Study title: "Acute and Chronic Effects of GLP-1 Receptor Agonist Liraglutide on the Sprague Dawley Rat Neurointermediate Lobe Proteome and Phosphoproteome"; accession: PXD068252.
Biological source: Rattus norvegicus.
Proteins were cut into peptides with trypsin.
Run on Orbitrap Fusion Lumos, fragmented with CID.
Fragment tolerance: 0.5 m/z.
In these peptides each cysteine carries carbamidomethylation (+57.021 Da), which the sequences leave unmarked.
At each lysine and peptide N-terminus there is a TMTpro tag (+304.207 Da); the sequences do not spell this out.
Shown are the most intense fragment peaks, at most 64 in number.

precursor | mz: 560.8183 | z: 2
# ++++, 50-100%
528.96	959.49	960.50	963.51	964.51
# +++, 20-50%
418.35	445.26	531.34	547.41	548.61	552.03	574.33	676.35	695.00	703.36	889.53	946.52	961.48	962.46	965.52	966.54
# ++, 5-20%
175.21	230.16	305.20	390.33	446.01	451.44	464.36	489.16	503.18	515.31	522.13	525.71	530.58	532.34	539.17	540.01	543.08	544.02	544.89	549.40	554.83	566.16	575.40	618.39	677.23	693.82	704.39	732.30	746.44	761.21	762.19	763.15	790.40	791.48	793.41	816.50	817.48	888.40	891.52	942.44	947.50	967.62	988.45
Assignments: 175.21 y1, 445.26 y4, 574.33 y5, 703.36 y6, 418.35 b1, 547.41 b2, 676.35 b3, 790.40 b4, 889.53 b5, 946.52 b6, 390.33 a1, 552.03 p-H2O^2+, 575.40 y5 isotope, 677.23 b3 isotope, 704.39 y6 isotope, 791.48 b4 isotope, 947.50 b6 isotope
Candidate peptides:
1) IEENVGR	98%
Monoisotopic mass: 1119.6209 Da
Mass error: +1.0 ppm
Intensity explained: 28%
From protein: Calcium-dependent secretion activator 1 (Cadps, Q62717)
Protein's organism: Rattus norvegicus
Measured neutral mass: 1119.622 Da